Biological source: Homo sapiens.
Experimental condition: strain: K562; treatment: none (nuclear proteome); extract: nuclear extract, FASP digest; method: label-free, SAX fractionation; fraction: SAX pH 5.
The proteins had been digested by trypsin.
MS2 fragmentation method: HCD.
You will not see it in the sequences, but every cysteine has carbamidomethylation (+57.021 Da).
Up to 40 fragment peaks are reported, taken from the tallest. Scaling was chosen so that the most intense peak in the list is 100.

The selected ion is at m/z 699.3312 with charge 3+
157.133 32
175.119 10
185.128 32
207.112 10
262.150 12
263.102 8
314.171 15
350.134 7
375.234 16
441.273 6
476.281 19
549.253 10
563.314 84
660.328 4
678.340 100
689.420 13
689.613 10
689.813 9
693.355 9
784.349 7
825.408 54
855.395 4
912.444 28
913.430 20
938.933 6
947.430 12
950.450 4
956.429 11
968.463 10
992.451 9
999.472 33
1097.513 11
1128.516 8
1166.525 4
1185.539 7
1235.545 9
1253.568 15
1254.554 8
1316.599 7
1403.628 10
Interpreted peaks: y1 +R (175.119), y2 +S (262.150), y3 +L (375.234), y4 +T (476.281), y5 +S (563.314), y6 +D (678.340), y7 +F (825.408), y8 +S (912.444), y9 +S (999.472), y10 +E (1128.516), y12 +ST (1316.599), y13 +S (1403.628), y17++ (956.429), b2 +LA (185.128), b3 +E (314.171), b6 +IEH (693.355), b9 +SST (968.463), b10 +E (1097.513), b10++ (549.253), y6-H2O (660.328), y17-H2O++ (947.430), b9-H2O (950.450), b11-H2O (1166.525), b12-H2O (1253.568), a2 (157.133), FD internal (263.102), SFD internal (350.134)
First choice: LAEIEHSSTESSFDSTLSR, almost certain, 99%
Monoisotopic mass: 2094.9706 Da
Mass error: +0.6 ppm
Bond coverage: 14 of 18
Protein: Zinc finger protein 40 (HIVEP1, P15822)
Residues: 1286-1304